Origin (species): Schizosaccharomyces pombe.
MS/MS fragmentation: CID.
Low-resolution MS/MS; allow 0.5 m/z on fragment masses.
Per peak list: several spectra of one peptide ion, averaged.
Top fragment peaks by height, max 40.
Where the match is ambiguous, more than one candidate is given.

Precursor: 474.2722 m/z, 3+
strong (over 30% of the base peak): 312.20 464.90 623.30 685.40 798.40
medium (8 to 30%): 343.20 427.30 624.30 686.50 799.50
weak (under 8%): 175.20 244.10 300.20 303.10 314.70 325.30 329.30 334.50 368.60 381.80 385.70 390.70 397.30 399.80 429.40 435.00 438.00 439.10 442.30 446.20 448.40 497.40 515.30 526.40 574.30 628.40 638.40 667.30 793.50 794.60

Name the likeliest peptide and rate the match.
RVASTIGIPVDHR [very high]

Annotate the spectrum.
[(175.20, "y1"), (312.20, "y2"), (314.70, "b6²⁺"), (343.20, "b7²⁺"), (399.80, "b8²⁺"), (427.30, "y3"), (448.40, "b9²⁺"), (497.40, "b5-H2O"), (515.30, "b5"), (526.40, "y4"), (623.30, "y5"), (624.30, "y5 M+1"), (628.40, "b6"), (685.40, "b7"), (686.50, "b7 M+1"), (793.50, "y7"), (798.40, "b8"), (799.50, "b8 M+1")]

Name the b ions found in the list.
b5, b6, b7, b8 and b9.

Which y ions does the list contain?
y1, y2, y3, y4, y5 and y7.

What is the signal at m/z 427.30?
The signal at m/z 427.30 corresponds to y3, namely the last 3 residues (DHR), charge 1+.